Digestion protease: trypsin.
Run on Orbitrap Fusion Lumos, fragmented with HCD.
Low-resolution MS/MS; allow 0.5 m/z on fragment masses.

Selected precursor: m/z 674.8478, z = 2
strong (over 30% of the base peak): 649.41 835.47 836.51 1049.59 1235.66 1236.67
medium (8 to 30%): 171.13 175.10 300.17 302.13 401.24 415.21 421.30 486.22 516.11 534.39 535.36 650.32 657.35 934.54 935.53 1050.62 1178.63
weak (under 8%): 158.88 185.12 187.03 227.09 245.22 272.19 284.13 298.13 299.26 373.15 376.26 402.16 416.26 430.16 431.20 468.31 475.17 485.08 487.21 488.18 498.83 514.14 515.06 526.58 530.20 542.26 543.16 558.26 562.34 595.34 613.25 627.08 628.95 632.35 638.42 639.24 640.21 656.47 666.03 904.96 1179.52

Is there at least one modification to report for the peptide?
Nope.

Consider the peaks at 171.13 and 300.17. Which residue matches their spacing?
The separation is 129.04, consistent with glutamate (E) at residue mass 129.04.

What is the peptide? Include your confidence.
IGEDVWDIFVR
Match probability: 99%

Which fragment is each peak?
mz,ion
835.47,y6
1235.66,y10
1236.67,y10 isotope
1049.59,y8
649.41,y5
836.51,y6 isotope
534.39,y4
934.54,y7
415.21,b4
1050.62,y8 isotope
935.53,y7 isotope
486.22,a5
1178.63,y9
421.30,y3
650.32,y5 isotope
175.10,y1
171.13,b2
535.36,y4 isotope
300.17,b3
1179.52,y9 isotope
514.14,b5
666.03,parent-H2O++
416.26,b4 isotope
272.19,a3
632.35,y5-NH3

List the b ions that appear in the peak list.
b2, b3, b4 and b5.

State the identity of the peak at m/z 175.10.
The m/z 175.10 peak is y1, meaning the last residue (R), charge 1+.

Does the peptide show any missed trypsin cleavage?
Zero missed sites.

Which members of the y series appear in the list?
y1, y3, y4, y5, y6, y7, y8, y9 and y10.